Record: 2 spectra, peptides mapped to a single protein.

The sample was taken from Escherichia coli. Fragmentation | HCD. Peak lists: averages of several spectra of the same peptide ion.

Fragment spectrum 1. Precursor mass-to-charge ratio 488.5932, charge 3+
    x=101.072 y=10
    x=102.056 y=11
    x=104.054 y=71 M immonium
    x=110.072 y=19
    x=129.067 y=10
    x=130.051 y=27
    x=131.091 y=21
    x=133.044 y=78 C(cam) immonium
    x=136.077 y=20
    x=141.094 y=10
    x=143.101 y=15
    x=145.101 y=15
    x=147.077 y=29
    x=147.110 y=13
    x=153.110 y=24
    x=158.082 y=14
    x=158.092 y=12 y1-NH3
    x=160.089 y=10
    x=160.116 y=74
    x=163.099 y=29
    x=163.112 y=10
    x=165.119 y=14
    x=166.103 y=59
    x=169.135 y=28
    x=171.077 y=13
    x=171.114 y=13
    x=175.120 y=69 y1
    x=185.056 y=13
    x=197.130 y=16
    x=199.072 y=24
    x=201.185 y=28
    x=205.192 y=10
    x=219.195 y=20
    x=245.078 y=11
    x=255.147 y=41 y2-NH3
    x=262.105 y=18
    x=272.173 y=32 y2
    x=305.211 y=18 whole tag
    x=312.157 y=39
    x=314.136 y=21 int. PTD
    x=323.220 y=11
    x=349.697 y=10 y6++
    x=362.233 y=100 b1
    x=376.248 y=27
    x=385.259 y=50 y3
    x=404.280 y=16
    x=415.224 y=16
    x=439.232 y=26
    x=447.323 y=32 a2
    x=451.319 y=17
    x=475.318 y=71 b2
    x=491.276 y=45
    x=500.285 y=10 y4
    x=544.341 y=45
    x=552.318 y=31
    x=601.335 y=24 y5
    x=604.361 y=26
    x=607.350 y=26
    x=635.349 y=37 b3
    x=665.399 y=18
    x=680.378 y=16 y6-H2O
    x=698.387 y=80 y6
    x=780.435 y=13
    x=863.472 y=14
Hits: {"(itraq8)-GLC(cam)MPTDLPR": "confident"}

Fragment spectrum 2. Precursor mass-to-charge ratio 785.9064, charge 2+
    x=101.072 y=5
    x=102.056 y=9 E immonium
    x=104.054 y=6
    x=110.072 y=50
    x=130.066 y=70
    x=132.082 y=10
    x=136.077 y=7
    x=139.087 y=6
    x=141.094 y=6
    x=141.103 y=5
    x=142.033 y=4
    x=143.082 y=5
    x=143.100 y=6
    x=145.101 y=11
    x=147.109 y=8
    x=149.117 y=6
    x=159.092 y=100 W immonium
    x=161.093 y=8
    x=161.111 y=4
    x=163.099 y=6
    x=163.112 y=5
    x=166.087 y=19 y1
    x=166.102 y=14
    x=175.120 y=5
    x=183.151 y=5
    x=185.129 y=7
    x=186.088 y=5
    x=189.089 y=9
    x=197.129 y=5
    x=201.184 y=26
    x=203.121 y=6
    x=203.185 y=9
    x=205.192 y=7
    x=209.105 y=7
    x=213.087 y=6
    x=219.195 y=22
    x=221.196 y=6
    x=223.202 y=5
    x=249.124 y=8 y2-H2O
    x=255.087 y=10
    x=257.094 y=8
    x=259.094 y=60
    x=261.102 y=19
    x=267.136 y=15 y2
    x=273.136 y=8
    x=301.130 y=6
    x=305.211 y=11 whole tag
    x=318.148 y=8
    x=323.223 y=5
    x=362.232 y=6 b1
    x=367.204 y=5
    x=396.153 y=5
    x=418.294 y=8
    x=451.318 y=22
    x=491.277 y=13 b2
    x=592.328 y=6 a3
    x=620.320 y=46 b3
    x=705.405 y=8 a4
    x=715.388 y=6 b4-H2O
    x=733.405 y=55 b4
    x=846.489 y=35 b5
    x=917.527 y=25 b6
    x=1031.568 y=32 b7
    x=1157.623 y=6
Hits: {"(itraq8)-GEEILANWSTF": "confident"}

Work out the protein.
Glutamate synthase [NADPH] large chain (gltB, P09831).

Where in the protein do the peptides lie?
GLCMPTDLPR (188-197), GEEILANWSTF (1443-1453).

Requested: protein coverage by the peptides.
That is 21 of 1486 residues, so 1%.